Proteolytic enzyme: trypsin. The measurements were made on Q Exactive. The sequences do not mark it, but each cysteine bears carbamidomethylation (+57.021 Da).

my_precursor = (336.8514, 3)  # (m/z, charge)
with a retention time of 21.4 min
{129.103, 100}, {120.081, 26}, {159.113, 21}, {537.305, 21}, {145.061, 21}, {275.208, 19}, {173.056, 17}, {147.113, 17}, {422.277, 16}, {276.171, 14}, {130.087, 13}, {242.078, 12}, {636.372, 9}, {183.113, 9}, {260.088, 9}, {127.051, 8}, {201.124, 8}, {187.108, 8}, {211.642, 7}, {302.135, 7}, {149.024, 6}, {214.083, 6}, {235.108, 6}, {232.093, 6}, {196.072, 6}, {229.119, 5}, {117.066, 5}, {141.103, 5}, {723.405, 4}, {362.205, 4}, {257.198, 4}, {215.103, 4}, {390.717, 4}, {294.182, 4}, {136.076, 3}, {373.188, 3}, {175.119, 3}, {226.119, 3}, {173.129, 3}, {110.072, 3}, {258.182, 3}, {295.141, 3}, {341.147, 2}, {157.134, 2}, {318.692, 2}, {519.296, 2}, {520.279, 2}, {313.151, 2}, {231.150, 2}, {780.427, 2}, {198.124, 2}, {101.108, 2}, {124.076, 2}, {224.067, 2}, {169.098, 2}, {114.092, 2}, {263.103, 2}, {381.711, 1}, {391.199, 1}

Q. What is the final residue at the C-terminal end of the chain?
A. It is lysine (K).

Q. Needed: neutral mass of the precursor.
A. 1007.532 Da, calculated as (m/z − 1.00728) × 3.

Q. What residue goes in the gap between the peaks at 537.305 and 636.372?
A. The gap amounts to 99.067; the matching residue is valine (V) at residue mass 99.068.

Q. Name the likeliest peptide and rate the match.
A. LDGSVDFKK
Assignment confidence: 0.99

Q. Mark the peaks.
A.
ion	m/z
y1-H2O	129.103
imm(F)	120.081
y4	537.305
y2	275.208
y1	147.113
y3	422.277
y1-NH3	130.087
internal DGS-H2O	242.078
y5	636.372
internal DGS	260.088
a2	201.124
y3(2+)	211.642
internal SVD	302.135
b2	229.119
y6	723.405
y6(2+)	362.205
y2-H2O	257.198
y7(2+)	390.717
y2-NH3	258.182
y5(2+)	318.692
y4-H2O	519.296
y4-NH3	520.279
y7	780.427
imm(K)	101.108
y7-H2O(2+)	381.711
internal DFK	391.199

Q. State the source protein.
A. Fibrinogen gamma chain (FGG, F6W2Y1), residues 231 to 239.

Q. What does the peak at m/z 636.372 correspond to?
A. The ion observed at m/z 636.372 is y5. It represents the last 5 residues (VDFKK), charge 1+.